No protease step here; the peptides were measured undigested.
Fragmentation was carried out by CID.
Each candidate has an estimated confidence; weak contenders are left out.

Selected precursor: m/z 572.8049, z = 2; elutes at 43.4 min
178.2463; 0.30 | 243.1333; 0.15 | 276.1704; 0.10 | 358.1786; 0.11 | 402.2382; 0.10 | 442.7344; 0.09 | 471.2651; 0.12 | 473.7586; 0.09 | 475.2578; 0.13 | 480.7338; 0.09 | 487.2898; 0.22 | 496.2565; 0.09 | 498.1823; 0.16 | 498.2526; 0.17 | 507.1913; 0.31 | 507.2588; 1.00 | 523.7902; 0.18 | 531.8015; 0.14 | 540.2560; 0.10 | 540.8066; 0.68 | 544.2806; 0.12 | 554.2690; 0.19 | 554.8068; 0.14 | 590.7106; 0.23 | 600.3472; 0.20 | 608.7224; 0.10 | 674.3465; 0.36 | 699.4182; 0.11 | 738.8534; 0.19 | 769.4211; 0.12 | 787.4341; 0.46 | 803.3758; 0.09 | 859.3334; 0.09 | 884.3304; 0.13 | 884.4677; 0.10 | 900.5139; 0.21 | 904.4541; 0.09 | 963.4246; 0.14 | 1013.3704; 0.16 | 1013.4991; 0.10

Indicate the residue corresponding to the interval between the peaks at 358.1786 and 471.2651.
Peak-to-peak difference 113.0865; matches leucine or isoleucine (L/I), residue mass 113.0841.

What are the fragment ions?
243.1333: y2-H2O
358.1786: b3
442.7344: b7 2+
471.2651: b4
498.2526: b8-H2O 2+
507.2588: b8 2+
540.8066: precursor-CH4SO 2+
674.3465: y5
769.4211: y6-H2O
787.4341: y6
884.4677: b7
900.5139: y7
1013.4991: b8

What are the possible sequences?
M[Oxidation]PLLRQEEL (99%)